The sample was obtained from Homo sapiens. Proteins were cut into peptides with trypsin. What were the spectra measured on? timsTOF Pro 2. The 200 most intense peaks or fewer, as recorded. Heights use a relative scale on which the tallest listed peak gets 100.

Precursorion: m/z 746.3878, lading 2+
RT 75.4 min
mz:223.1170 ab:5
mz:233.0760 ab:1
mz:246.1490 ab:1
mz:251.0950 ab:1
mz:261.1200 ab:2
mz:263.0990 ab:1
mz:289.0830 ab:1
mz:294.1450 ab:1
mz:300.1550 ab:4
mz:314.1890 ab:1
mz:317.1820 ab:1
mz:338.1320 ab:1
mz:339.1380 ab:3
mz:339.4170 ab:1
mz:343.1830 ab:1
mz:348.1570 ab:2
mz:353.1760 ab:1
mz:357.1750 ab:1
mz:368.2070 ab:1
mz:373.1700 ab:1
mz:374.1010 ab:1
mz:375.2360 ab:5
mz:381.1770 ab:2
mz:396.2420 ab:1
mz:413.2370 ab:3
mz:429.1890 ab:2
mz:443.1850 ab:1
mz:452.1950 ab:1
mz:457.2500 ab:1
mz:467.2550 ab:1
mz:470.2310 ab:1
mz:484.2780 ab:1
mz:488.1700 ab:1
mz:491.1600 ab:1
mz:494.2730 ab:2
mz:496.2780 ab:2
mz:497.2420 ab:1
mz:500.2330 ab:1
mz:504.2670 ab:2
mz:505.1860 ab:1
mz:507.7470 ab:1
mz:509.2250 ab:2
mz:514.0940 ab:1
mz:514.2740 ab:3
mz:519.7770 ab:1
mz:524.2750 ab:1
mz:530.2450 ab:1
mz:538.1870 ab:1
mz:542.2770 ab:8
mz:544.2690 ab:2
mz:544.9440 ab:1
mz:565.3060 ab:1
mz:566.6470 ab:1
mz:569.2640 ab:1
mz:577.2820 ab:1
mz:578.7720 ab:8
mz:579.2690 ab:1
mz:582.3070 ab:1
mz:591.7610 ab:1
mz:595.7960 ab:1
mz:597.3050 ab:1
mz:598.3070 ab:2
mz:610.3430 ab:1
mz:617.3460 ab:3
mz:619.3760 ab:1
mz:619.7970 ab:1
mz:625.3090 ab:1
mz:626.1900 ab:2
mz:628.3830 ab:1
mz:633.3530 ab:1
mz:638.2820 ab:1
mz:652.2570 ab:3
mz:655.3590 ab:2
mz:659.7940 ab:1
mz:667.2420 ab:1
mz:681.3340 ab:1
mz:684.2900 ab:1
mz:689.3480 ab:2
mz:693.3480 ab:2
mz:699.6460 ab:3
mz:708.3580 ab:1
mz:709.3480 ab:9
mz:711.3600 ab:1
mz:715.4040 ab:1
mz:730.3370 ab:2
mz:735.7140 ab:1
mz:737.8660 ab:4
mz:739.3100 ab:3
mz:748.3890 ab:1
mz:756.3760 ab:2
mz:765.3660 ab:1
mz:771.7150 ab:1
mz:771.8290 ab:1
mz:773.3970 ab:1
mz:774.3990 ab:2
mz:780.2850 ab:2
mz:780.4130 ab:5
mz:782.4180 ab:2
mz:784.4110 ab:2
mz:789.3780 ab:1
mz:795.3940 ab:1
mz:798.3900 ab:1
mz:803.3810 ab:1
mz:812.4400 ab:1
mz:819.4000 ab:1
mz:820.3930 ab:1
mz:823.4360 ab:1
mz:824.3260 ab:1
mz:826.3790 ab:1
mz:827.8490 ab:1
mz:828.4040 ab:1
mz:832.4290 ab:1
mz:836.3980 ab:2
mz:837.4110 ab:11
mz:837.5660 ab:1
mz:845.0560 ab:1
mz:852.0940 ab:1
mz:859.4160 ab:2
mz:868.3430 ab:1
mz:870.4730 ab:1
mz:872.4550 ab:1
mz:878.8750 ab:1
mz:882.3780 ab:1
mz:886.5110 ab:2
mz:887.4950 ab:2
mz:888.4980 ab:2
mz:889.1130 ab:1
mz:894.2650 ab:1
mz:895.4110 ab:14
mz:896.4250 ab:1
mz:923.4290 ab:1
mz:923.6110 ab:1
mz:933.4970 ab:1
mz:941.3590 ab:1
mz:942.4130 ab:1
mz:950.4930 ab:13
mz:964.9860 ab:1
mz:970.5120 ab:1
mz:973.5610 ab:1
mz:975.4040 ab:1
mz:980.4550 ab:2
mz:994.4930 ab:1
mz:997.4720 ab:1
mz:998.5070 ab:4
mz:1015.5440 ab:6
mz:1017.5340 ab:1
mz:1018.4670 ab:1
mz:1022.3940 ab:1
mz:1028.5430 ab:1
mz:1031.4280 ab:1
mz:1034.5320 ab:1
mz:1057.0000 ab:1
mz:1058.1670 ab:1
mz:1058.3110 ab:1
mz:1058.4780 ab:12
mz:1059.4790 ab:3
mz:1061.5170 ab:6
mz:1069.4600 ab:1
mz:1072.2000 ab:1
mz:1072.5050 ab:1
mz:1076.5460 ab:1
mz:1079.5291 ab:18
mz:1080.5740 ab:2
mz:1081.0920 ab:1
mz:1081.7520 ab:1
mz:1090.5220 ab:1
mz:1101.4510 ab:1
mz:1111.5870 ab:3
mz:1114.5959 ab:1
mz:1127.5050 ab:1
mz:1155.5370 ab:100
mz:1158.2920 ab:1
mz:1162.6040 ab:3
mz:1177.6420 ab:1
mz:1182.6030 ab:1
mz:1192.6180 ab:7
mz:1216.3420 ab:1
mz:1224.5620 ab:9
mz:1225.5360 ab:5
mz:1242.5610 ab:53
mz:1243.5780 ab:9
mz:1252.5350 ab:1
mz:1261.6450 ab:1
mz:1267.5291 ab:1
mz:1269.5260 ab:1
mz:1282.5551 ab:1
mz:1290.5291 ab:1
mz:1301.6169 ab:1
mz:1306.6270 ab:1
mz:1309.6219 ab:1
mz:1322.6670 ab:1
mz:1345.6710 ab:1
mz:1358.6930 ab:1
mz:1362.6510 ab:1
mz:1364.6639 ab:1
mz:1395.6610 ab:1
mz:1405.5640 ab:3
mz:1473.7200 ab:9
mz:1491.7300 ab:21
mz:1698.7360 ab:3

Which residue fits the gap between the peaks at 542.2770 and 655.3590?
Spacing 113.0820 -> leucine or isoleucine (L/I), residue mass 113.0841.

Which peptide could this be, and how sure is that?
GLEIELQSQLSM[Oxidation]K (prob. 0.99)

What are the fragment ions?
y(2)	294.1450
b(3)	300.1550
y(3)-CH4SO	317.1820
internal-LSM[Oxidation]	348.1570
y(3)	381.1770
b(4)	413.2370
b(5)-H2O	524.2750
b(5)	542.2770
b(6)	655.3590
y(6)	709.3480
p-NH3^2	737.8660
y(7)-H2O	819.4000
y(7)-NH3	820.3930
y(7)	837.4110
y(8)	950.4930
a(9)	970.5120
b(9)	998.5070
y(9)-H2O	1061.5170
y(9)	1079.5291
b(10)	1111.5870
y(10)	1192.6180
b(12)	1345.6710